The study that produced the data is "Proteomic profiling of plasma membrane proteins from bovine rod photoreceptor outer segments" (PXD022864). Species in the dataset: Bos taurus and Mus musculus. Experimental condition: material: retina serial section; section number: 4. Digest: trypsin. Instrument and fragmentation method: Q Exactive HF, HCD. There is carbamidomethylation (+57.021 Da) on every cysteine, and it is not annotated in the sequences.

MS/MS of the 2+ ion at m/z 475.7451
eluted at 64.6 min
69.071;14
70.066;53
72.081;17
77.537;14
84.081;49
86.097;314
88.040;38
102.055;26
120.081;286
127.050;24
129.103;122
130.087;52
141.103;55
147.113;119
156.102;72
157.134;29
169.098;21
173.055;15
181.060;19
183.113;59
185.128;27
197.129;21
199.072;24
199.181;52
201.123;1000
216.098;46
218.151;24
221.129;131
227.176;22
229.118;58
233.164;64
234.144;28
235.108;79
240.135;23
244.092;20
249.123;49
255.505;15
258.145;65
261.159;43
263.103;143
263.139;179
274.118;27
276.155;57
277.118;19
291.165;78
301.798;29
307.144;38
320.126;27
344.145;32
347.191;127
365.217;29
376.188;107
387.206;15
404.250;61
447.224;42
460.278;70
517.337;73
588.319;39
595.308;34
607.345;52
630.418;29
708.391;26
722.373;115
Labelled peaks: {"84.081": "K-NH3 immonium", "86.097": "L/I immonium", "88.040": "a(1)", "102.055": "E immonium", "120.081": "F immonium", "129.103": "y(1)-H2O", "130.087": "y(1)-NH3", "147.113": "y(1)", "157.134": "int. LA-CO", "185.128": "int. LA", "201.123": "a(2)", "229.118": "b(2)", "233.164": "int. FL-CO", "235.108": "int. DF-CO", "258.145": "y(2)-H2O", "261.159": "int. FL", "263.103": "int. DF", "276.155": "y(2)", "344.145": "b(3)", "347.191": "y(3)", "376.188": "int. IDF", "447.224": "int. DFLA", "460.278": "y(4)", "607.345": "y(5)", "722.373": "y(6)"}
Matches:
  DIDFLAEK [confident]
PTMs: none
Molecular formula: C43H67N9O15
Monoisotopic mass: 949.4757 Da
Precursor error: -0.0 ppm
Bonds covered: 6 of 7
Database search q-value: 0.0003
Observed mass: 949.476 Da
Order taken from the database: D1-I2